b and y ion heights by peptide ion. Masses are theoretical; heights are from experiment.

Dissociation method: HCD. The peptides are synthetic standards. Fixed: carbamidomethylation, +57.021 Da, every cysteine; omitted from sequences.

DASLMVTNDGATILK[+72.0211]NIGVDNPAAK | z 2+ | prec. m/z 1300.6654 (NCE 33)
m/z: 147.113 Int.: 8 [y1]
m/z: 187.071 Int.: 14 [b2]
m/z: 218.150 Int.: 15 [y2]
m/z: 274.103 Int.: 41 [b3]
m/z: 289.187 Int.: 7 [y3]
m/z: 386.240 Int.: 73 [y4]
m/z: 387.187 Int.: 59 [b4]
m/z: 500.283 Int.: 58 [y5]
m/z: 518.228 Int.: 35 [b5]
m/z: 615.310 Int.: 43 [y6]
m/z: 617.296 Int.: 16 [b6]
m/z: 714.378 Int.: 14 [y7]
m/z: 718.344 Int.: 8 [b7]
m/z: 771.400 Int.: 100 [y8]
m/z: 884.484 Int.: 40 [y9]
m/z: 947.414 Int.: 4 [b9]
m/z: 998.527 Int.: 65 [y10]
m/z: 1075.472 Int.: 4 [b11]
m/z: 1198.643 Int.: 45 [y11]
m/z: 1311.727 Int.: 56 [y12]
m/z: 1424.811 Int.: 19 [y13]
m/z: 1525.858 Int.: 24 [y14]
m/z: 1596.896 Int.: 6 [y15]
m/z: 1653.917 Int.: 18 [y16]
m/z: 1768.944 Int.: 8 [y17]
m/z: 1882.987 Int.: 6 [y18]
m/z: 1984.035 Int.: 13 [y19]
m/z: 1986.021 Int.: 4 [b19]

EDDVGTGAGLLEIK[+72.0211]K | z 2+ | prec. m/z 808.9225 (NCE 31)
m/z: 147.113 Int.: 31 [y1]
m/z: 245.077 Int.: 9 [b2]
m/z: 347.229 Int.: 67 [y2]
m/z: 360.104 Int.: 100 [b3]
m/z: 459.172 Int.: 8 [b4]
m/z: 460.313 Int.: 49 [y3]
m/z: 472.295 Int.: 1 [y8^2]
m/z: 516.194 Int.: 8 [b5]
m/z: 579.840 Int.: 1 [y11^2]
m/z: 589.356 Int.: 36 [y4]
m/z: 617.241 Int.: 5 [b6]
m/z: 674.263 Int.: 2 [b7]
m/z: 686.888 Int.: 1 [y13^2]
m/z: 702.440 Int.: 30 [y5]
m/z: 745.300 Int.: 3 [b8]
m/z: 802.321 Int.: 1 [b9]
m/z: 815.524 Int.: 14 [y6]
m/z: 872.545 Int.: 59 [y7]
m/z: 915.405 Int.: 6 [b10]
m/z: 943.582 Int.: 18 [y8]
m/z: 1000.604 Int.: 71 [y9]
m/z: 1101.651 Int.: 26 [y10]
m/z: 1157.532 Int.: 1 [b12]
m/z: 1158.673 Int.: 92 [y11]
m/z: 1257.741 Int.: 4 [y12]
m/z: 1372.768 Int.: 6 [y13]
m/z: 1487.795 Int.: 1 [y14]

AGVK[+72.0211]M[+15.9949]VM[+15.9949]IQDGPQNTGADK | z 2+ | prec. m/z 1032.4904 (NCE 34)
m/z: 147.113 Int.: 24 [y1]
m/z: 228.134 Int.: 15 [b3]
m/z: 262.140 Int.: 25 [y2]
m/z: 390.198 Int.: 43 [y4]
m/z: 428.250 Int.: 36 [b4]
m/z: 491.246 Int.: 34 [y5]
m/z: 575.286 Int.: 26 [b5]
m/z: 605.289 Int.: 37 [y6]
m/z: 674.354 Int.: 36 [b6]
m/z: 830.400 Int.: 27 [y8]
m/z: 887.422 Int.: 100 [y9]
m/z: 1002.449 Int.: 49 [y10]
m/z: 1130.507 Int.: 16 [y11]
m/z: 1243.591 Int.: 45 [y12]
m/z: 1390.627 Int.: 23 [y13]
m/z: 1489.695 Int.: 18 [y14]

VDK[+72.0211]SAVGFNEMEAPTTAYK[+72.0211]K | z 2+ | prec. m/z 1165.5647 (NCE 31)
m/z: 147.113 Int.: 41 [y1]
m/z: 215.103 Int.: 2 [b2]
m/z: 347.229 Int.: 42 [y2]
m/z: 415.219 Int.: 44 [b3]
m/z: 502.251 Int.: 15 [b4]
m/z: 510.292 Int.: 47 [y3]
m/z: 560.269 Int.: 4 [b10^2]
m/z: 573.288 Int.: 61 [b5]
m/z: 581.329 Int.: 23 [y4]
m/z: 672.356 Int.: 16 [b6]
m/z: 682.377 Int.: 13 [y5]
m/z: 690.311 Int.: 18 [b12^2]
m/z: 725.830 Int.: 1 [b13^2]
m/z: 727.845 Int.: 4 [y12^2]
m/z: 729.378 Int.: 5 [b7]
m/z: 783.425 Int.: 3 [y6]
m/z: 801.379 Int.: 2 [y13^2]
m/z: 875.404 Int.: 32 [b16^2]
m/z: 876.446 Int.: 5 [b8]
m/z: 880.477 Int.: 100 [y7]
m/z: 951.515 Int.: 57 [y8]
m/z: 992.454 Int.: 1 [b18^2]
m/z: 1058.517 Int.: 1 [y18^2]
m/z: 1080.557 Int.: 16 [y9]
m/z: 1211.598 Int.: 17 [y10]
m/z: 1340.640 Int.: 7 [y11]
m/z: 1379.615 Int.: 1 [b12]
m/z: 1450.652 Int.: 1 [b13]
m/z: 1454.683 Int.: 17 [y12]
m/z: 1601.752 Int.: 6 [y13]
m/z: 1658.773 Int.: 20 [y14]
m/z: 1749.800 Int.: 18 [b16]
m/z: 1757.841 Int.: 3 [y15]
m/z: 1828.879 Int.: 1 [y16]

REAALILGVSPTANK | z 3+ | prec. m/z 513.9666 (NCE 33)
m/z: 147.113 Int.: 6 [y1]
m/z: 261.156 Int.: 16 [y2]
m/z: 265.650 Int.: 9 [y5^2]
m/z: 309.166 Int.: 3 [y6^2]
m/z: 327.700 Int.: 3 [b6^2]
m/z: 332.193 Int.: 8 [y3]
m/z: 357.188 Int.: 2 [b3]
m/z: 384.242 Int.: 2 [b7^2]
m/z: 412.753 Int.: 2 [b8^2]
m/z: 428.225 Int.: 12 [b4]
m/z: 433.241 Int.: 5 [y4]
m/z: 530.293 Int.: 40 [y5]
m/z: 541.309 Int.: 81 [b5]
m/z: 554.330 Int.: 3 [b11^2]
m/z: 617.325 Int.: 43 [y6]
m/z: 654.393 Int.: 100 [b6]
m/z: 716.394 Int.: 10 [y7]
m/z: 767.477 Int.: 11 [b7]
m/z: 773.415 Int.: 54 [y8]
m/z: 824.499 Int.: 36 [b8]
m/z: 886.499 Int.: 17 [y9]
m/z: 923.567 Int.: 2 [b9]

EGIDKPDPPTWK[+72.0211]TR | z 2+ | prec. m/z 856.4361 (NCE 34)
m/z: 175.119 Int.: 13 [y1]
m/z: 187.071 Int.: 4 [b2]
m/z: 300.155 Int.: 2 [b3]
m/z: 415.182 Int.: 4 [b4]
m/z: 479.261 Int.: 7 [y7^2]
m/z: 649.349 Int.: 3 [y10^2]
m/z: 755.357 Int.: 8 [b7]
m/z: 860.462 Int.: 6 [y6]
m/z: 957.515 Int.: 100 [y7]
m/z: 1072.542 Int.: 2 [y8]
m/z: 1169.595 Int.: 17 [y9]